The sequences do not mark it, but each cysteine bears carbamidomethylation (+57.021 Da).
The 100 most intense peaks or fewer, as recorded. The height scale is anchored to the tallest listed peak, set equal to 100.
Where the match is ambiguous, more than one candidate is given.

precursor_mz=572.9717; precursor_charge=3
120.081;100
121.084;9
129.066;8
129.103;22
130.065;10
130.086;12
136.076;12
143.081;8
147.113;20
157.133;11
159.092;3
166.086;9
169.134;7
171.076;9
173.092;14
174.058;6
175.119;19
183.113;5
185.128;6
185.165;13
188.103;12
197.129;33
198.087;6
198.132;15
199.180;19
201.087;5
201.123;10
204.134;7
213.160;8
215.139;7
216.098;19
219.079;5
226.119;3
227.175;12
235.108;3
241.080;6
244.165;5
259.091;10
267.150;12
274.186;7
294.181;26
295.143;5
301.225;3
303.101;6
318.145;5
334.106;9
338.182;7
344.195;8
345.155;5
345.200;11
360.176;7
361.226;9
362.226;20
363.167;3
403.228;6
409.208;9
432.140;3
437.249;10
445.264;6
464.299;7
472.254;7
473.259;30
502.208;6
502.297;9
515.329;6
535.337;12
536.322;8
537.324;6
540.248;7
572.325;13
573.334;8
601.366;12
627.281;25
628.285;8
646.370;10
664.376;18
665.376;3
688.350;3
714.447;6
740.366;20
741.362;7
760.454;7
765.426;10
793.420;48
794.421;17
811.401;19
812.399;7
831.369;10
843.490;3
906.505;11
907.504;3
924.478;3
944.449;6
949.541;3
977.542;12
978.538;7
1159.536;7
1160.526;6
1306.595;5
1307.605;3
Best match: RPPLAEELALSMDFK - very high
Elemental formula: C77H125N19O23S; Monoisotopic mass: 1715.8916 Da; Precursor error: +0.9 ppm; Share of listed intensity explained: 43%; Bond coverage: 11 of 14; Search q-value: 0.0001; Source protein: Transmembrane ascorbate-dependent reductase CYB561 (LOC100230293, H0YUR3); Position in protein: 226-240; Protein's organism: Taeniopygia guttata; Observed mass: 1715.893 Da
Annotated peaks: 120.081 is imm. F, 793.420 is b7, 294.181 is y2, 627.281 is y5, 129.103 is y1-H2O, 740.366 is y6, 147.113 is y1, 811.401 is y7, 664.376 is b6, 794.421 is b7 isotope, 130.086 is y1-NH3, 977.542 is b9, 535.337 is b5, 906.505 is b8, 646.370 is b6-H2O, 765.426 is a7, 409.208 is y3, 121.084 is imm. F isotope, 334.106 is internal SMD, 628.285 is y5 isotope, 464.299 is b4, 741.362 is y6 isotope, 812.399 is y7 isotope, 978.538 is b9 isotope, 540.248 is y4, 907.504 is b8 isotope, 665.376 is b6 isotope, 949.541 is a9, 924.478 is y8
Looks chimeric with: ISHVVPQDTELLGHLMVVAAR (4+, m/z 572.07): 175.119 is y1, 201.123 is b2, 338.182 is b3, 437.249 is b4, 515.329 is y5, 536.322 is b5

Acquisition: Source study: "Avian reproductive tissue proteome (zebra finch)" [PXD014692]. The sample was obtained from Taeniopygia guttata. Sample details: run type: fraction series; extract: RIPA buffer protein extract, SDS-PAGE in-gel tryptic digest. The protease here was trypsin. MS instrument: Q Exactive | fragmentation: HCD.